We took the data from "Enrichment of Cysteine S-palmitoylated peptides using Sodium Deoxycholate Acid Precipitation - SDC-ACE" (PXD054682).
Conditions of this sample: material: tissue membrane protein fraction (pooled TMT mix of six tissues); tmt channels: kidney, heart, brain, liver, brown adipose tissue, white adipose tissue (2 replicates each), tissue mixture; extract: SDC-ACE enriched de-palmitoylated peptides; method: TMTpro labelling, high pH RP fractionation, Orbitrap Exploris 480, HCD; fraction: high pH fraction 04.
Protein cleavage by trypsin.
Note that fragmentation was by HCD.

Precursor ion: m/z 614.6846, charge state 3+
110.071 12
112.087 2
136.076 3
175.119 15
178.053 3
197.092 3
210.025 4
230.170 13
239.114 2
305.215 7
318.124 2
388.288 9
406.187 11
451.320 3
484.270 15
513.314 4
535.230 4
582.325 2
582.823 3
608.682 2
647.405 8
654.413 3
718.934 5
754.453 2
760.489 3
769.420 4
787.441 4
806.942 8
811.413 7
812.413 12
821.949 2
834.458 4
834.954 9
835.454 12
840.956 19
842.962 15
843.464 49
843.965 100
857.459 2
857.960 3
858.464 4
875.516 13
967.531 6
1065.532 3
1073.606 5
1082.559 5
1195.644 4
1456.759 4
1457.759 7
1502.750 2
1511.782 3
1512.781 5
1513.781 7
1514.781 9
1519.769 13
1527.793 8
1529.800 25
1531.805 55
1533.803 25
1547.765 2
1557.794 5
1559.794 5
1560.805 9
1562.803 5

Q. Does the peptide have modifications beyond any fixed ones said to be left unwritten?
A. Yes. What should be reported: acetylation on the N-terminus, a TMTpro tag on K3, a TMTpro tag on K6 and carbamidomethylation on C9.

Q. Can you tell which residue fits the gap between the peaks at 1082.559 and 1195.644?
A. The residue matching the gap of 113.085 is leucine or isoleucine (L/I), residue mass 113.084.

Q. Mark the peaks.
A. R-NH3 immonium (112.087) | y1 (175.119) | b2-H2O (197.092) | cleaved tag (305.215) | y2-NH3 (318.124) | y3 (406.187) | y5++ (484.270) | y4 (535.230) | prec-H2O+++ (608.682) | b3 (647.405) | b6++ (654.413) | b7++ (718.934) | b8++ (754.453) | b4 (760.489) | b5 (875.516) | y5 (967.531) | y6-NH3 (1065.532) | y6 (1082.559) | y7 (1195.644)

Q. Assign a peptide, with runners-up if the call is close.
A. {"[+42.0106]-ATK[+304.2071]IDK[+304.2071]EAC[+57.0215]R": "99%"}